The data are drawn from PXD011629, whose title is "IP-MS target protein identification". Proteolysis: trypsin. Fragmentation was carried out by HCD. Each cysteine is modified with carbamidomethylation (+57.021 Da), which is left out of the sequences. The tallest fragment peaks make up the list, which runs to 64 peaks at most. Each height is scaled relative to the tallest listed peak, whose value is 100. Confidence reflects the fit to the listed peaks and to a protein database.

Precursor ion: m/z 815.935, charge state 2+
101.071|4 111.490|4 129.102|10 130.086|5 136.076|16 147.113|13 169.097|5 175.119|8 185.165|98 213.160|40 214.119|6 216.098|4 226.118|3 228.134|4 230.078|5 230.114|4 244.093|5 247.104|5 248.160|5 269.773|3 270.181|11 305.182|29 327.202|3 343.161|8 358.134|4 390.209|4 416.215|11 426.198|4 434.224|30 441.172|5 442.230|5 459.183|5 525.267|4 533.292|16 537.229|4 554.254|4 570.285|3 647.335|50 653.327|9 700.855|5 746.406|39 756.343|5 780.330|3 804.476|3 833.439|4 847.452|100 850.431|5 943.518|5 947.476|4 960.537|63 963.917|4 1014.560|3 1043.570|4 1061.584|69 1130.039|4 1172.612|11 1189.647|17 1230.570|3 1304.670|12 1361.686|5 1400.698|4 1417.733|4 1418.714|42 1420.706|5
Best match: VLGGN(+0.98)QTLTVNVEGTK [0.99]
Modifications: deamidation on N5
Monoisotopic mass: 1629.8574 Da
Intensity explained: 86%
Bonds covered: 14 of 15
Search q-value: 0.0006
Protein match: Nucleoporin p54 (NUP54, Q7Z3B4)
Protein positions: 216-231
Taxon: Homo sapiens
Peak labels:
ion	m/z
imm(Q)	101.071
y1-H2O	129.102
y1-NH3	130.086
y1	147.113
a2	185.165
b2	213.160
internal-VN	214.119
internal-N(+0.98)Q-CO	216.098
internal-LGG	228.134
internal-GGN(+0.98)	230.078
internal-QT	230.114
internal-N(+0.98)Q	244.093
y2	248.160
b3	270.181
y3	305.182
b4	327.202
internal-NVE	343.161
internal-GGN(+0.98)Q	358.134
y4-H2O	416.215
y4	434.224
b5	442.230
y5	533.292
b6	570.285
y6	647.335
b7-H2O	653.327
y14-H2O++	700.855
y7	746.406
y8	847.452
y9-NH3	943.518
y9	960.537
y10-H2O	1043.570
y10	1061.584
y11-NH3	1172.612
y11	1189.647
y12	1304.670
y13	1361.686
y14-H2O	1400.698
y14	1418.714